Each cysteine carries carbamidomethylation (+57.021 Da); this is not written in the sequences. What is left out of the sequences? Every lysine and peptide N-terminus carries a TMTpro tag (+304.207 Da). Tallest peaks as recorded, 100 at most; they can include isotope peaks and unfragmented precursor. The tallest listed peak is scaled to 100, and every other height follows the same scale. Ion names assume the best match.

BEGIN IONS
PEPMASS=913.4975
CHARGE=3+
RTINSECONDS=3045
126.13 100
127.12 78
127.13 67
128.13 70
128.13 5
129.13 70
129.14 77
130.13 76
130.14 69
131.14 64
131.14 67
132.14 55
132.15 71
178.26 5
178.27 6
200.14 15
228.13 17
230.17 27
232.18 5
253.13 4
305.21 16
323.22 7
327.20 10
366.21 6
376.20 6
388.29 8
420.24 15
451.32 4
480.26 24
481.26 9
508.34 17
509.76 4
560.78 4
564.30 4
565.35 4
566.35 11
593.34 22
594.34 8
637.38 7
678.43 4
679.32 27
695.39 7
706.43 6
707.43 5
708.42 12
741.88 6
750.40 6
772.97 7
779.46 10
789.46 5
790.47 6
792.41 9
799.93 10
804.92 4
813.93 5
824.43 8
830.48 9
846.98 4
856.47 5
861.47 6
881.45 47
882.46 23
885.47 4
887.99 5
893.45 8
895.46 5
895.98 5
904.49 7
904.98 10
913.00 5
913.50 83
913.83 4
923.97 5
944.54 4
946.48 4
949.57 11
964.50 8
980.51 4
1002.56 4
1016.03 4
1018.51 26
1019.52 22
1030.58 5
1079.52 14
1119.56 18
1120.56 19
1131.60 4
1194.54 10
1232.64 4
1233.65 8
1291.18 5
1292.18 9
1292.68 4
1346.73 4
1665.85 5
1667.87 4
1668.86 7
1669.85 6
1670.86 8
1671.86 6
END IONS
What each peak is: tag reporter at 126.13; tag reporter at 127.12; tag reporter at 127.13; tag reporter at 128.13; tag reporter at 128.13; tag reporter at 129.13; tag reporter at 129.14; tag reporter at 130.13; tag reporter at 130.14; tag reporter at 131.14; tag reporter at 131.14; tag reporter at 132.14; tag reporter at 132.15; tag ion at 305.21; b1 at 420.24; y1 at 451.32; y2 at 508.34; b3 at 564.30; y3 at 637.38; b4 at 679.32; y4 at 708.42; y9²⁺ at 772.97; y5 at 779.46; b5 at 792.41; b10-H2O²⁺ at 804.92; b10²⁺ at 813.93; y10²⁺ at 830.48; y11²⁺ at 887.99; b6 at 893.45; b11²⁺ at 895.46; p³⁺ at 913.50; p³⁺ isotope at 913.83; b12²⁺ at 923.97; b7-H2O at 946.48; y7 at 949.57; b7 at 964.50; b13²⁺ at 980.51; b14²⁺ at 1016.03; y14²⁺ at 1030.58; b8 at 1079.52; b9 at 1194.54
Peptide: DGSDITAN[Deamidated]DKYGLAAEGK (prob. 0.99)
PTMs: deamidation on N8
Elemental formula: C100[13C]21H195N23[15N]6O41
Calculated monoisotopic mass: 2737.4592 Da
Bond coverage: 16 of 17
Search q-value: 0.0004
Source protein: Myosin-binding protein C, cardiac-type (Mybpc3, O70468)
Protein's organism: Mus musculus

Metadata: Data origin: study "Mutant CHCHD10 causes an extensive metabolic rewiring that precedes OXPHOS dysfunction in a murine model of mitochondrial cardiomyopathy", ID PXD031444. Sample organism: Mus musculus. Conditions of this sample: material: heart. The proteins were cleaved with trypsin. Spectra were acquired by HCD fragmentation; the instrument was Orbitrap Fusion Lumos.